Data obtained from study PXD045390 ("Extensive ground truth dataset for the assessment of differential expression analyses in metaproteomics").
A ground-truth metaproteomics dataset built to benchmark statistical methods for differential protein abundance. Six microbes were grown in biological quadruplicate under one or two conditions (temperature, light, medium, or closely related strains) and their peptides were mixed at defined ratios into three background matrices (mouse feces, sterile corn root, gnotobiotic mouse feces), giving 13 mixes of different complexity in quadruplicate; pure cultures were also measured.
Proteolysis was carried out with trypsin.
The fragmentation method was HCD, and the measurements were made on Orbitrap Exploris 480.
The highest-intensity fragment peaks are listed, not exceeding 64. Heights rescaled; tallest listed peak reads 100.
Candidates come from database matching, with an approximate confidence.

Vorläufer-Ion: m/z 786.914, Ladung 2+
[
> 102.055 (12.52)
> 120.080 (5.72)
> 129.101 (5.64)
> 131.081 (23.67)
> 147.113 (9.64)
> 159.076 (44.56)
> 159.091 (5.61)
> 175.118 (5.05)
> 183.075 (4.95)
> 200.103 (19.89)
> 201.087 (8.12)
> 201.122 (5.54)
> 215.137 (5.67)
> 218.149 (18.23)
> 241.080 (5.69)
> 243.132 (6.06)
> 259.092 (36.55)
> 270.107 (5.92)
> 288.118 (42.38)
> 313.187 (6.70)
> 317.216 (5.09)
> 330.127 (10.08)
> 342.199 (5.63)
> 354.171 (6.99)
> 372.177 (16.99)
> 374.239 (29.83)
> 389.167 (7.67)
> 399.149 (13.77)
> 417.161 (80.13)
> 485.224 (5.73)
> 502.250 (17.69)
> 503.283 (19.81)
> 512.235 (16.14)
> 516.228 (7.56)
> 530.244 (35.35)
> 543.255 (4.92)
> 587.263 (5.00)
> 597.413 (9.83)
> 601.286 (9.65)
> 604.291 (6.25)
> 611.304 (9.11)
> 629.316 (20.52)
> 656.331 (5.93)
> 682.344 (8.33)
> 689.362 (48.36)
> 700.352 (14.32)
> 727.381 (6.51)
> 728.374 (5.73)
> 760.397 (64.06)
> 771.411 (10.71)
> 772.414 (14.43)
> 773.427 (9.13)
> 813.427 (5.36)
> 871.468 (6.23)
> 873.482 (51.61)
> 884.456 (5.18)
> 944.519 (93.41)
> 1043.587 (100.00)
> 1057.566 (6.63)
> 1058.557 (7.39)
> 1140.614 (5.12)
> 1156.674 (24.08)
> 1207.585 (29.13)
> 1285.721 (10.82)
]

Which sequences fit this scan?
  SAEEIVALAWEGVAK (prob. 99%)

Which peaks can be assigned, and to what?
147.113 [y1] | 218.149 [y2] | 317.216 [y3] | 374.239 [y4] | 503.283 [y5] | 689.362 [y6] | 760.397 [y7] | 873.482 [y8] | 944.519 [y9] | 1043.587 [y10] | 1156.674 [y11] | 1285.721 [y12] | 159.076 [b2] | 288.118 [b3] | 417.161 [b4] | 530.244 [b5] | 629.316 [b6] | 700.352 [b7] | 813.427 [b8] | 129.101 [y1-H2O] | 201.122 [y2-NH3] | 270.107 [b3-H2O] | 399.149 [b4-H2O] | 512.235 [b5-H2O] | 611.304 [b6-H2O] | 682.344 [b7-H2O] | 131.081 [a2] | 389.167 [a4] | 502.250 [a5] | 183.075 [internal AE-H2O] | 201.087 [internal AE] | 215.137 [internal EI-CO] | 241.080 [internal EE-H2O] | 243.132 [internal EI] | 259.092 [internal EE] | 330.127 [internal AEE] | 342.199 [internal EIV] | 372.177 [internal EEI] | 102.055 [E immonium] | 159.091 [W immonium]